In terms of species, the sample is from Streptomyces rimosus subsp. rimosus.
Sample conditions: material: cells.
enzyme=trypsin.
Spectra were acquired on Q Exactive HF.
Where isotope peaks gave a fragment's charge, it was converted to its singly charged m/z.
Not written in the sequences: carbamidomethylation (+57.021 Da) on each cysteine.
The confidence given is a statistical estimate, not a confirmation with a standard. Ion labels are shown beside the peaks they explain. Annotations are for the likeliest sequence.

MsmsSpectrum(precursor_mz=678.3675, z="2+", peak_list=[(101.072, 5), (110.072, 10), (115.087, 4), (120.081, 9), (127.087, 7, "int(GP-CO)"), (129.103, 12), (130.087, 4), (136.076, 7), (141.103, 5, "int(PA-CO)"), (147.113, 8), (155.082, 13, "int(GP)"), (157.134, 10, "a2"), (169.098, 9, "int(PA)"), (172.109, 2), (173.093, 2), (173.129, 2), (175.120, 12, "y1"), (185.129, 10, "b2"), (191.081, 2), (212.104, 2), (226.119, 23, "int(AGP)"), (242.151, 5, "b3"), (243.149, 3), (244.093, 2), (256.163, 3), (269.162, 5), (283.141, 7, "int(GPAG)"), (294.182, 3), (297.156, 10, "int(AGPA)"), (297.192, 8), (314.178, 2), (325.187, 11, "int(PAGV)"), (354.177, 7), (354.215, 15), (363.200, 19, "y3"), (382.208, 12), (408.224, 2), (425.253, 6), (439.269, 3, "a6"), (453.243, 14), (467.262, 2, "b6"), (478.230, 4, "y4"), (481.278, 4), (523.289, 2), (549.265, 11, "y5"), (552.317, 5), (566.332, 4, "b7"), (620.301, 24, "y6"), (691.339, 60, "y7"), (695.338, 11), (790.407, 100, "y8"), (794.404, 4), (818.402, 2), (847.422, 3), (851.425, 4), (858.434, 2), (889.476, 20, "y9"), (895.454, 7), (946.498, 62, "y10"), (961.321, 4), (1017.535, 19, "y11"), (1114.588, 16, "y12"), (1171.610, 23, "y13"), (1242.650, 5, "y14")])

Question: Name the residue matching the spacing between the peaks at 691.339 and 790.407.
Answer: The residue matching the gap of 99.068 is valine (V), residue mass 99.068.

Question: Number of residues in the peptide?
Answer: 15 residues in total.

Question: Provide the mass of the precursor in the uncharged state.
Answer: 1354.720 Da, found by subtracting 1.00728 from the m/z and multiplying the difference by 2.

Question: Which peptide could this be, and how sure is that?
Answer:
1. IAGPAGVVAAADSTR: 0.99

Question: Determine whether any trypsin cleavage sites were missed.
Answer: Count: 0.

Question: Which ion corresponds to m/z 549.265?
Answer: m/z 549.265, ion y5, the last 5 residues (ADSTR), charge 1+.

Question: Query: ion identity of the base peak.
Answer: At m/z 790.407: y8, corresponding to the last 8 residues (VAAADSTR), charge 1+.